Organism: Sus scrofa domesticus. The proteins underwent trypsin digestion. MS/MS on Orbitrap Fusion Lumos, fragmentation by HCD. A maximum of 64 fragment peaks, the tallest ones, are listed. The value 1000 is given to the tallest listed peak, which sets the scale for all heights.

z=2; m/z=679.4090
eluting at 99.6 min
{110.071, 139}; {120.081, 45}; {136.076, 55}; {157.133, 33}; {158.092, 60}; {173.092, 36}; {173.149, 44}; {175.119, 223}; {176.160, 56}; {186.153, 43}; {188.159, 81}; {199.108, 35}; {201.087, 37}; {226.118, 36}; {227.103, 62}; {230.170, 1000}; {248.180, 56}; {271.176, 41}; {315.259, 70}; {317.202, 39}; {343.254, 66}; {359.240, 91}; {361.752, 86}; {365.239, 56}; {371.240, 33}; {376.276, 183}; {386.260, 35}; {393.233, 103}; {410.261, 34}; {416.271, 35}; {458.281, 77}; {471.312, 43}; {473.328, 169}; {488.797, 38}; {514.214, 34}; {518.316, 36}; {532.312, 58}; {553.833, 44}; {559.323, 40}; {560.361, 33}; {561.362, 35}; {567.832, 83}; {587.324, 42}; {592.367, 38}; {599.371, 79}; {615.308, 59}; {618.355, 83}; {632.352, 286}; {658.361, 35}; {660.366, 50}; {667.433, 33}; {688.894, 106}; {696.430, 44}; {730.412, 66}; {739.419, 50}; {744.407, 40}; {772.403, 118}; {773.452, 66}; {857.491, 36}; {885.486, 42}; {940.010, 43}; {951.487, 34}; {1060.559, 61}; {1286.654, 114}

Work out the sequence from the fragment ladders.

Since the precursor at m/z 679.4090 has charge 2+, its neutral mass is 1356.803 Da.

The b series goes from the N-terminus, and its starting value is a proton (1.007):
b1 343.254: +342.247 = L/I with the terminal +229.16
b2 458.281: +115.027 = D
b3 587.324: +129.043 = E
b4 658.361: +71.037 = A
b5 772.403: +114.042 = N
b6 885.486: +113.083 = L/I
MH+ minus water minus the last b ion: 454.31 = perhaps K(+229.16) + P (order unknown)

Sequence with mass gaps: (tmt)-LDEANL{454.31}. I and L are not distinguished.

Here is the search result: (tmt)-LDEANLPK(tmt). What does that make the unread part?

454.31 = PK(tmt) (calculated 454.311)
Its calculated mass is 1356.802 Da, and the precursor gives 1356.803.

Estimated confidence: 99%
Fragment assignments:
ion	m/z
whole tag	230.17
a1	315.26
b1	343.25
y1	376.28
b2	458.28
y2	473.33
b3	587.32
b4	658.36
a5	744.41
b5	772.40
a6	857.49
b6	885.49
Likely interfering peptide: (tmt)-YK(tmt)PESAELTAEAIR (3+, m/z 679.39): y1 175.12, y3 359.24, y5 559.32, y6 660.37, y7 773.45, y10 1060.56, y12 1286.65